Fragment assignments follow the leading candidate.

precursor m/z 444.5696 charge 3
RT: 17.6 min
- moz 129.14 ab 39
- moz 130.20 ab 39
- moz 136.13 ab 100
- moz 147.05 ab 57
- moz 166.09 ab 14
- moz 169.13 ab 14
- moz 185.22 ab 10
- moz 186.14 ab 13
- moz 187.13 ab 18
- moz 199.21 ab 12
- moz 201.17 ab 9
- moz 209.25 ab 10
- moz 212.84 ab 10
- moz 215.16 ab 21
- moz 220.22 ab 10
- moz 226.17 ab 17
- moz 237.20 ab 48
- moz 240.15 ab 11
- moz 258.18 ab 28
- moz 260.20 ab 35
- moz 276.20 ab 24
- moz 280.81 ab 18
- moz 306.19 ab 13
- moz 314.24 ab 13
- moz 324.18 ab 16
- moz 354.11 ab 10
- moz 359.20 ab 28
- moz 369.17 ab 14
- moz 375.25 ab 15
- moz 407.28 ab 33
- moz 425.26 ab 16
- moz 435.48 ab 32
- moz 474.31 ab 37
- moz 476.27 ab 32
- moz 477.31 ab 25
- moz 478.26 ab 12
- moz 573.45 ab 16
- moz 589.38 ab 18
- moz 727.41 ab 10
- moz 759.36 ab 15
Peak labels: immonium Y at 136.13, y1 at 147.05, b2 at 237.20, y1-18 at 129.14, y4 at 474.31, y2 at 260.20, b4-18 at 407.28, y3 at 359.20, b3 at 324.18, b4 at 425.26, y5 at 573.45, b7 at 759.36, b6-18(2+) at 314.24, b3-18 at 306.19, y7-17 at 727.41, a2 at 209.25
Call: VHSTYGNVDVLK (almost certain)
Elemental formula: C59H94N16O19; Theoretical neutral mass: 1330.6881 Da; Precursor mass error: -0.9 ppm; Intensity explained: 53%; Cleavages seen: 8 of 11; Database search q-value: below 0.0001; From protein: Dimethyl sulfoxide reductase DmsA (dmsA, P18775); Position in protein: 706-717; Species: Escherichia coli; Neutral mass: 1330.687 Da; Order not fixed by the main ion series: V1-H2, Y5-N7

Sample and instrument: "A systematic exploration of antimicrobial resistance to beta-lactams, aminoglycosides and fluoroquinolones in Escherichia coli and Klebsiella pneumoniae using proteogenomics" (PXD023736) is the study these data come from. The specimen is from Escherichia coli. The sample: material: cell pellet; medium: Mueller-Hinton II broth; time: overnight culture. enzyme=trypsin. Fragmentation was carried out by HCD, with Orbitrap Fusion Lumos as the instrument. Low-resolution MS/MS; allow 0.5 m/z on fragment masses.